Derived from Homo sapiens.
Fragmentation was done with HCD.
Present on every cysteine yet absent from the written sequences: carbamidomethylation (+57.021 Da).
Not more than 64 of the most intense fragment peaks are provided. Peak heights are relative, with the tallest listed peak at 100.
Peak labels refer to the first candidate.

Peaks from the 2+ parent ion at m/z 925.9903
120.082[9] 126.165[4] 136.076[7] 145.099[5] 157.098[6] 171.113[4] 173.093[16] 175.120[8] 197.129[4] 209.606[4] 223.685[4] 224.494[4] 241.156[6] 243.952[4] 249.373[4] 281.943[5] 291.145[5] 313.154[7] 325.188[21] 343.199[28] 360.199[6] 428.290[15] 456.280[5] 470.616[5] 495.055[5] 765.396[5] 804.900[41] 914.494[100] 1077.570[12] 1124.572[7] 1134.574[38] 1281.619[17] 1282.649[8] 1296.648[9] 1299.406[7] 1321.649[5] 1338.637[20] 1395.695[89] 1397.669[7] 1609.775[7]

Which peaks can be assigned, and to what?
120.08,F immonium
136.08,Y immonium
145.10,a2
171.11,internal-LG
173.09,b2
175.12,y1
325.19,b4-H2O
343.20,b4
360.20,y3
428.29,a5
456.28,b5
914.49,y9
1077.57,y10
1134.57,y11
1281.62,y12
1321.65,y13-NH3
1338.64,y13
1395.70,y14

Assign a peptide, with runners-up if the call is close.
TALGIGGFGYPAMAAINAR
Reliability: firm

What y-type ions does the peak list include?
y1, y3, y9, y10, y11, y12, y13 and y14.

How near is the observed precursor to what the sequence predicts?
Expected m/z 925.9827; deviation +8.2 ppm.

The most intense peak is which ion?
m/z 914.494 represents y9, namely the last 9 residues (PAMAAINAR), charge 1+.